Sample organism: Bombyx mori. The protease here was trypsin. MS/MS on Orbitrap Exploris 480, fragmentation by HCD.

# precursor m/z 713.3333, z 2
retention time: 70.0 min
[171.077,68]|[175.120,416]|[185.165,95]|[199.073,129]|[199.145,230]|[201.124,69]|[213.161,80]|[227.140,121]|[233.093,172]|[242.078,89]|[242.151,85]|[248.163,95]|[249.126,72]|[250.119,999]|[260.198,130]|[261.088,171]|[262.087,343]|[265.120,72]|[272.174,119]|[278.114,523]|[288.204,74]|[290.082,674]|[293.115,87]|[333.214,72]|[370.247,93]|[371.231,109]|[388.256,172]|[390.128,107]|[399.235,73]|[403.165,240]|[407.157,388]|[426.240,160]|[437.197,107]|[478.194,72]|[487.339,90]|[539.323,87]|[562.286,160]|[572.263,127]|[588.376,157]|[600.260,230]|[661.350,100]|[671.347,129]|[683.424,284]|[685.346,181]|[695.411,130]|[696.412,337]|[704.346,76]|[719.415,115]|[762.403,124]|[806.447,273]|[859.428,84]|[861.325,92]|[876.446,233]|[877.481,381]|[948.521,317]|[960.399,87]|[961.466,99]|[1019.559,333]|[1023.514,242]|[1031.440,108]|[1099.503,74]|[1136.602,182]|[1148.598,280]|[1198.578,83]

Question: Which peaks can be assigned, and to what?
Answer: a2 at 262.087; b2 at 290.082; y3 at 333.214; b3 at 403.165; y5 at 562.286; y6 at 661.350; y7 at 762.403; y8 at 876.446; y9 at 1023.514; y10 at 1136.602

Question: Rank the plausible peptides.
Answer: C(cam)ELFNTVNDSVK (90%)
Probable co-eluting peptide: NYEAAASMTVQLK/2 at m/z 713.36, with y2 at 260.198; b2 at 278.114; y3 at 388.256; b3 at 407.157; b4 at 478.194; y5 at 588.376; y6 at 719.415; y7 at 806.447; y8 at 877.481; y9 at 948.521; y10 at 1019.559; y11 at 1148.598